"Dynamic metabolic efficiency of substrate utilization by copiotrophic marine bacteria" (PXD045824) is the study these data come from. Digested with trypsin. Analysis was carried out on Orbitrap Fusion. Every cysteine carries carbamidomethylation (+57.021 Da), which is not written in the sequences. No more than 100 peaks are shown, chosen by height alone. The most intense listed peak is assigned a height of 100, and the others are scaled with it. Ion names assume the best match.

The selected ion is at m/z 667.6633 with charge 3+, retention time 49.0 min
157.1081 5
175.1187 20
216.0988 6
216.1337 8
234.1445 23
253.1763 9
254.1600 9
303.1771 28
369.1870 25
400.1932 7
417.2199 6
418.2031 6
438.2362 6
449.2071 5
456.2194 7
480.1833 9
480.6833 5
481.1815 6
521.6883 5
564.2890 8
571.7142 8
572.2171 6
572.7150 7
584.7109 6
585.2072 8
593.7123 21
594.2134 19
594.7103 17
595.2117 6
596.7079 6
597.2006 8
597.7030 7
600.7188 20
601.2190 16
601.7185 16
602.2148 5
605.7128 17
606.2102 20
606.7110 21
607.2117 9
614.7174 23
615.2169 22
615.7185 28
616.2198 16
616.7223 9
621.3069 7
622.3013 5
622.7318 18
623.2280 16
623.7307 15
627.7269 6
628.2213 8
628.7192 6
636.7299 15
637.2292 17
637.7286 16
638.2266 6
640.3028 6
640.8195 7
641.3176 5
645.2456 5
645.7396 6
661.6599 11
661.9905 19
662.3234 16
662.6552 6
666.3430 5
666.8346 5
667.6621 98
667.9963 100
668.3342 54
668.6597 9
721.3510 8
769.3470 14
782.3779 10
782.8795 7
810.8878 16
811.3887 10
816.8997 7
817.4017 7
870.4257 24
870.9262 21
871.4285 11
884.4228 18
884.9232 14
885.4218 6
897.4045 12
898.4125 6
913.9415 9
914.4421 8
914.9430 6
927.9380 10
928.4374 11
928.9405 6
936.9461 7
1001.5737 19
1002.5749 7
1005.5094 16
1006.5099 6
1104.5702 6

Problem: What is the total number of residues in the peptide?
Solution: The peptide is 19 residues long.

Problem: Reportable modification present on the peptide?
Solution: Modifications to report: none.

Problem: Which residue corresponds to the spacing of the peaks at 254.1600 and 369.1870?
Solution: Peak-to-peak difference 115.0270; matches aspartate (D), residue mass 115.0269.

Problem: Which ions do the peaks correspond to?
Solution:
| m/z | ion |
|---|---|
| 234.14 | y2 |
| 438.24 | y4 |
| 721.35 | y7 |
| 1005.51 | y10 |
| 1104.57 | y11 |
| 816.90 | y16++ |
| 254.16 | b2 |
| 369.19 | b3 |
| 456.22 | b4 |
| 640.30 | b6 |
| 769.35 | b7 |
| 897.40 | b8 |
| 449.21 | b8++ |
| 640.82 | b12++ |
| 782.38 | b15++ |
| 810.89 | b16++ |
| 884.42 | b17++ |
| 927.94 | b18++ |
| 216.13 | y2-H2O |
| 913.94 | y18-H2O++ |
| 661.66 | precursor-H2O+++ |
| 661.99 | precursor-NH3+++ |
| 667.66 | precursor+++ |
| 641.32 | b12++ 13C |
| 662.32 | precursor-NH3+++ 13C |
| 662.66 | precursor-NH3+++ 13C2 |
| 668.00 | precursor+++ 13C |
| 668.33 | precursor+++ 13C2 |
| 782.88 | b15++ 13C |
| 811.39 | b16++ 13C |
| 817.40 | y16++ 13C |
| 884.92 | b17++ 13C |
| 885.42 | b17++ 13C2 |
| 898.41 | b8 13C |
| 914.44 | y18-H2O++ 13C |
| 914.94 | y18-H2O++ 13C2 |
| 928.44 | b18++ 13C |
| 928.94 | b18++ 13C2 |
| 1006.51 | y10 13C |

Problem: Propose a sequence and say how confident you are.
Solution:
- RPDSPSEQVGARPGEGFSK (prob. 0.99)